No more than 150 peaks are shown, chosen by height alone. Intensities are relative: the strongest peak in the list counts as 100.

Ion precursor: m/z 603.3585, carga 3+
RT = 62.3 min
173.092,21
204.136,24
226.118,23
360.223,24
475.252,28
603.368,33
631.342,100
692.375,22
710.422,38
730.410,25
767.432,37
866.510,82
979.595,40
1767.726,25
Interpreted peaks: {"204.14": "y2", "360.22": "y4", "475.25": "y5", "631.34": "y7", "730.41": "y8", "866.51": "b8", "979.60": "b9"}
Interpretation: LTERPAVVLVVGVN[+0.9840]GVGK
Posterior probability: 90%
Not ruled out: none found
PTMs: deamidation on N14 | Chemical formula: C81H142N22O24 | Calculated monoisotopic mass: 1807.0567 Da | Cleavages seen: 7 of 17 | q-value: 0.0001 | Neutral mass: 1807.054 Da | Order taken from the database: L1-V8, G12-V13, G15-V16, G17-K18

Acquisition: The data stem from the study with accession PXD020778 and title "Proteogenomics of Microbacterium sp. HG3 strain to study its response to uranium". Sample origin: Microbacterium sp. The digest was prepared with trypsin. Instrument = Q Exactive HF.